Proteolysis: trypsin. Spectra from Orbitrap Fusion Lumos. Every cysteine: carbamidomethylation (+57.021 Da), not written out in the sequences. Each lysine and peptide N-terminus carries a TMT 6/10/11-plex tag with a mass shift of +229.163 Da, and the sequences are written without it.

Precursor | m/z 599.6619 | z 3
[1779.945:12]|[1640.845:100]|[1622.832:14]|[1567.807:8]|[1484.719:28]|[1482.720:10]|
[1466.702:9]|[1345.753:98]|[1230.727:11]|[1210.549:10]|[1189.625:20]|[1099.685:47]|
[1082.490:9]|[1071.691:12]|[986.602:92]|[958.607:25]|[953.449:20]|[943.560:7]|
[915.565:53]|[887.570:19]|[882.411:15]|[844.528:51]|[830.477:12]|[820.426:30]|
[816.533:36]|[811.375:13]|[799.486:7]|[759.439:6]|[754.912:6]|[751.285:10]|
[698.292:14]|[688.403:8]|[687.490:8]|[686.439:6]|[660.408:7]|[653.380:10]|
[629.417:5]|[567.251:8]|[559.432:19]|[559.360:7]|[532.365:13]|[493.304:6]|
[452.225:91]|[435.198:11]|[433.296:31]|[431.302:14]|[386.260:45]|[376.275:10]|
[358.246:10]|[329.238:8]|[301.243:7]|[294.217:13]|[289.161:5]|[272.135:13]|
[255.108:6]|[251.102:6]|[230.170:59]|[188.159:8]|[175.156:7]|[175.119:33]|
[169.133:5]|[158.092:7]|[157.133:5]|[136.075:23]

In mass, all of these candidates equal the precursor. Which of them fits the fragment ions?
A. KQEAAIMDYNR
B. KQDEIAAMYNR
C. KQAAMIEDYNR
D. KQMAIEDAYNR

Final answer: A, KQEAAIMDYNR. b and y ions matched to peaks: 19 for A, 10 for B, 12 for C and 10 for D.

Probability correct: 99%
Identified fragments: 1345.75 -> b8, 986.60 -> b5, 452.23 -> y3, 230.17 -> tag ion, 915.57 -> b4, 844.53 -> b3, 1099.69 -> b6, 816.53 -> a3, 175.12 -> y1, 958.61 -> a5, 136.08 -> imm. Y, 953.45 -> y8, 887.57 -> a4, 559.43 -> a1, 882.41 -> y7, 698.29 -> y5, 272.14 -> y2-NH3, 294.22 -> b1(2+), 811.38 -> y6, 1071.69 -> a6, 435.20 -> y3-NH3, 1230.73 -> b7, 1210.55 -> y10, 358.25 -> b2(2+), 1082.49 -> y9, 567.25 -> y4, 687.49 -> a2, 158.09 -> y1-NH3, 754.91 -> b9(2+), 289.16 -> y2